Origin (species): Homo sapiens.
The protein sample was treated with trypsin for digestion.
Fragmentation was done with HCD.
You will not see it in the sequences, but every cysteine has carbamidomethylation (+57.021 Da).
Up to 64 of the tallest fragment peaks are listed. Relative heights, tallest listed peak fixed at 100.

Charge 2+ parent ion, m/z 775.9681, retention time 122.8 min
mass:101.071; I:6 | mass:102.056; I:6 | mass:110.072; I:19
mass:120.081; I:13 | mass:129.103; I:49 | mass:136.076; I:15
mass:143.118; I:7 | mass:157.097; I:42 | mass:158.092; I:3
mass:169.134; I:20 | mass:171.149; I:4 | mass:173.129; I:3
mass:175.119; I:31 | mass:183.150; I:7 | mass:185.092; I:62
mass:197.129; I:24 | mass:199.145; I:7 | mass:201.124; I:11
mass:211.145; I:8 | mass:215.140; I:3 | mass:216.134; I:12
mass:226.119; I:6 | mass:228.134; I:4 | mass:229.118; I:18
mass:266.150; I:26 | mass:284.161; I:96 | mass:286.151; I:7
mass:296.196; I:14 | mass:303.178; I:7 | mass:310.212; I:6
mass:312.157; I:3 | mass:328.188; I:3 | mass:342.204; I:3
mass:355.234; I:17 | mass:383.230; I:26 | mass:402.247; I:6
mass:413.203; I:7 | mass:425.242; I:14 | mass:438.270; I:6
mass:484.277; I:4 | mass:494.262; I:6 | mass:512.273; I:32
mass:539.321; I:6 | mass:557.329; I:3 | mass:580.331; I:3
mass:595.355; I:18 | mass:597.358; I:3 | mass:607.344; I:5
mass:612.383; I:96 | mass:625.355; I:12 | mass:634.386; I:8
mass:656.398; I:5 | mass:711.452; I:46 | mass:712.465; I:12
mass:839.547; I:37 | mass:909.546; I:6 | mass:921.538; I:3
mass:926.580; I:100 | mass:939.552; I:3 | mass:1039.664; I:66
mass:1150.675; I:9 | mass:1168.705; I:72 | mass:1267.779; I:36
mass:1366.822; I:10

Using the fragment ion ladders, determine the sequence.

Neutral precursor mass: 1549.922 Da, from m/z 775.9681 at charge 2+.

The y series goes from the C-terminus, and its starting value is water plus a proton (19.018):
y1 175.119: +156.101 = R
y2 303.178: +128.059 = Q
y3 402.247: +99.069 = V
y5 612.383: +210.136 = a mass that would fit L/I + P
y6 711.452: +99.069 = V
y7 839.547: +128.095 = K
y8 926.580: +87.033 = S
y9 1039.664: +113.084 = L/I
y10 1168.705: +129.041 = E
y11 1267.779: +99.074 = V
What is left from the last y ion to MH+: 283.15 = a mass that would fit P + W

With a proton (1.007) as the starting point, the b ladder from the N-terminus reads:
b2 185.092: +184.085 = a mass that would fit P + S
b3 284.161: +99.069 = V
b4 383.230: +99.069 = V
b5 512.273: +129.043 = E
b6 625.355: +113.082 = L/I
b(n) 939.552: +314.197 = a gap, left open

These steps get as far as (184.085 Da)VVELSKV(210.136 Da)VQR, leaving the gaps open. L stands for leucine or isoleucine, which have the same mass.

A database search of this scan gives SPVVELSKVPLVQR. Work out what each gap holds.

Gap 184.085 -> SP (184.085)
Gap 210.136 -> PL (210.137)
The whole peptide comes to 1549.919 Da, against 1549.922 measured.

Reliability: 99%
Explained peaks:
926.580,y8
612.383,y5
284.161,b3
1168.705,y10
1039.664,y9
185.092,b2
711.452,y6
157.097,a2
839.547,y7
1267.779,y11
512.273,b5
175.119,y1
383.230,b4
266.150,b3-H2O
197.129,PV internal
169.134,PV-CO internal
595.355,y5-NH3
229.118,VE internal
355.234,a4
296.196,PVV internal
425.242,PVVE internal
625.355,b6
216.134,SK internal
201.124,LS internal
211.145,PL internal
634.386,y11++
303.178,y2
183.150,PL-CO internal
199.145,VV internal
286.151,y2-NH3
310.212,VPL internal
494.262,b5-H2O
101.071,imm. Q
102.056,imm. E
909.546,y8-NH3
438.270,PLVQ internal
402.247,y3
607.344,b6-H2O
228.134,VQ internal
484.277,a5
171.149,VV-CO internal
328.188,VVE internal
921.538,b9-H2O
597.358,a6
342.204,VEL internal
158.092,y1-NH3
939.552,b9
173.129,LS-CO internal